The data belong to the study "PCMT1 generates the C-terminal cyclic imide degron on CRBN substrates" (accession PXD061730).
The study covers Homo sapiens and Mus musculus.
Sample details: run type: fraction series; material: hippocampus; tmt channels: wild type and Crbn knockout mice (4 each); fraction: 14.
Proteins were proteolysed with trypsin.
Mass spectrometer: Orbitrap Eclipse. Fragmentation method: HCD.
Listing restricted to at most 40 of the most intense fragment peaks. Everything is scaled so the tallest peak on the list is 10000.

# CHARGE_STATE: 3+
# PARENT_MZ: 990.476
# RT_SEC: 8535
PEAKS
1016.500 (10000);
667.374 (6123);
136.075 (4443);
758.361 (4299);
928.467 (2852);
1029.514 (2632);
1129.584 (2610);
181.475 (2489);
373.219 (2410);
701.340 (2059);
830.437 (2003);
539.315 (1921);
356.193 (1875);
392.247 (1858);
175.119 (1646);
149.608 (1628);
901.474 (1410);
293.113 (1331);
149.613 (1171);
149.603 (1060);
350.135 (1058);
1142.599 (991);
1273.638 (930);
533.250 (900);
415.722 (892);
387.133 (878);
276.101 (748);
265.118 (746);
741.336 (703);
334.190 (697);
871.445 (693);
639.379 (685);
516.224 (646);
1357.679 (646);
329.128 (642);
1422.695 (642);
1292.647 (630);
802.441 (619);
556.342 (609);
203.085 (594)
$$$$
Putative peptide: [+304.2071]-SFQYADIYEQM[+15.9949]MLTGLGPAC[+57.0215]PTR
Match confidence: probable, 90%
Not ruled out: [+304.2071]-SFQYADIYEQMM[+15.9949]LTGLGPAC[+57.0215]PTR [unlikely, 5%]
Molecular formula: C124[13C]7H202N30[15N]2O40S3
Explained intensity: 84%
Bond coverage: 18 of 22
Precursor neutral mass: 2968.406 Da
Residues the ladder does not order: E9-M11, P18-A19, P21-T22
Peaks accounted for for the first candidate:
1016.500,b6+
667.374,b3+
136.075,immonium Y
758.361,y7+
928.467,y9+
1029.514,y10+
1129.584,b7+
373.219,y3+
701.340,y6+
830.437,b4+
539.315,b2+
356.193,y3-NH3+
392.247,b1+
175.119,y1+
901.474,b5+
293.113,int. YE
350.135,int. YAD
1142.599,y11+
1273.638,y12+
533.250,y4+
276.101,int. QM[+15.9949]
265.118,int. YE-CO
741.336,y7-NH3+
871.445,y8+
639.379,a3+
516.224,y4-NH3+
329.128,int. PAC[+57.0215]
1292.647,b8+
802.441,a4+